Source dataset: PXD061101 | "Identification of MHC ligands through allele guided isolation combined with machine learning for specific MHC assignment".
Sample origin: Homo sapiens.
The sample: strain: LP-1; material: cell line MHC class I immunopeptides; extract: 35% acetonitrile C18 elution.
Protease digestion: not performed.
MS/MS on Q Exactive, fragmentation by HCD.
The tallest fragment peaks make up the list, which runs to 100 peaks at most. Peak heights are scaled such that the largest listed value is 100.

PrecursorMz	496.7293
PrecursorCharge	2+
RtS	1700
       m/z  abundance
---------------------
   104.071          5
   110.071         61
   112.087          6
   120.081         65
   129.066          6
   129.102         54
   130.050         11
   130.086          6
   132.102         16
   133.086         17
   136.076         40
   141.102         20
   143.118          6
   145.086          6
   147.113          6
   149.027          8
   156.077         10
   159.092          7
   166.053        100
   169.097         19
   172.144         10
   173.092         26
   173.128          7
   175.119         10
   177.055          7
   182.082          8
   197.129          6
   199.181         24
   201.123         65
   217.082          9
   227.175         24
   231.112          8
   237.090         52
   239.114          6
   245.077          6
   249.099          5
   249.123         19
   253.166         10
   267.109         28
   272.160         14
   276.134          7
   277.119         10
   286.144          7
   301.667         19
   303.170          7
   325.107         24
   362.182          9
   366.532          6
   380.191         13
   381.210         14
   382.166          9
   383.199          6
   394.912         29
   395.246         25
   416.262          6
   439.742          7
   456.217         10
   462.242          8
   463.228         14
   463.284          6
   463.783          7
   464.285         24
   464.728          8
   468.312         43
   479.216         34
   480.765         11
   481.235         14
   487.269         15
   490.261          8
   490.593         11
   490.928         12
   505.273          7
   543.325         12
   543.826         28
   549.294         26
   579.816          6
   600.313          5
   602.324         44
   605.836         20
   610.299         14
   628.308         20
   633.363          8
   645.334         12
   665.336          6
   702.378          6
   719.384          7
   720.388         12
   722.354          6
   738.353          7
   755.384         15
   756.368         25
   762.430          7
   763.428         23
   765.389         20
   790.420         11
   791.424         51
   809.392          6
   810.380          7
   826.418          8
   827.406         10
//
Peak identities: y1 at 166.05 | y2 at 237.09 | b2 at 267.11 | b3 at 380.19 | b4 at 481.24 | b5 at 628.31 | b6 at 756.37 | b7 at 827.41 | y2-64 at 173.09 | b2-18 at 249.10 | b3-18 at 362.18 | b4-18 at 463.23 | b5-18 at 610.30 | b6-18 at 738.35 | b7-18 at 809.39 | b7-17 at 810.38 | a2 at 239.11 | a5 at 600.31 | precursor-64^2 at 464.73 | imm H at 110.07 | imm F at 120.08
Interpretation: HELTFQAM(ox) - 99%
Formula: C43H65N11O14S; Intensity explained: 30%; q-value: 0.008